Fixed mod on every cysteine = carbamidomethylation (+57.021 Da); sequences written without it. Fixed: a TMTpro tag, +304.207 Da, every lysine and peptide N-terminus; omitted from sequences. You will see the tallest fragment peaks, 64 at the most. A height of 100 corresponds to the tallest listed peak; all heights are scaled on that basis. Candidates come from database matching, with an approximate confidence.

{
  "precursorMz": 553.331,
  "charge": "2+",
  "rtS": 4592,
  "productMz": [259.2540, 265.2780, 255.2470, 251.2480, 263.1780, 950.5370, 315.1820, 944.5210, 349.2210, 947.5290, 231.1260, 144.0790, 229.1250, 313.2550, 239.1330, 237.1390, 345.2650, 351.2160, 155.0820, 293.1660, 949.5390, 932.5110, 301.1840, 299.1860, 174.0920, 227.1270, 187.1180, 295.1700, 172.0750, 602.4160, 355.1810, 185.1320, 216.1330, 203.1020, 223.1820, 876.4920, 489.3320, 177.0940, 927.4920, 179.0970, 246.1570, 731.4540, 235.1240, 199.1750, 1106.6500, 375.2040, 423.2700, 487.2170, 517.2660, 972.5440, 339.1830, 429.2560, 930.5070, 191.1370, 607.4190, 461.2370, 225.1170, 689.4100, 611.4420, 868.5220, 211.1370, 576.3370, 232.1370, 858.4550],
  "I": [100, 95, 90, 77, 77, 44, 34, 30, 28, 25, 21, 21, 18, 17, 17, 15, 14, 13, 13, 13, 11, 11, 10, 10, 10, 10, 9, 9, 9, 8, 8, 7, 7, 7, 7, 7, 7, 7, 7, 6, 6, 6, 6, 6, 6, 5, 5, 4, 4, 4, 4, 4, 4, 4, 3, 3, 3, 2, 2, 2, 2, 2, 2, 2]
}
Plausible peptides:
#1 ALLEEAR (confidence 85%)
#2 anything else (confidence 15%)
Formula: C42[13C]7H85N11[15N]2O15
Explained intensity: 5%
Bond coverage: 4 of 6
Residues whose order the peaks leave open: A1-L2, A6-R7
Peak identities: 246.16 y2, 375.20 y3, 489.33 b2, 602.42 b3, 731.45 b4, 229.13 y2-NH3, 487.22 y4-NH3

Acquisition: The sample was prepared from Cricetulus griseus. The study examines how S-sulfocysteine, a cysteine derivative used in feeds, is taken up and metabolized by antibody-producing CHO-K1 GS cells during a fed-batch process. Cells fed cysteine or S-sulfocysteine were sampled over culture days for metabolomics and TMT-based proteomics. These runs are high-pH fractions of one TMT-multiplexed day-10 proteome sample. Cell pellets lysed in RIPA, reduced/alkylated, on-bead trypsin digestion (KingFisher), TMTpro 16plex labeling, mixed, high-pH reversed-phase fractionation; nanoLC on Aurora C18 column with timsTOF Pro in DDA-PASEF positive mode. The sample: run type: fraction series; strain: CHO-K1 GS; material: cells; extract: tryptic peptides, high pH reversed-phase fraction; fraction: fraction 1. Enzyme: trypsin. MS/MS acquired on timsTOF Pro.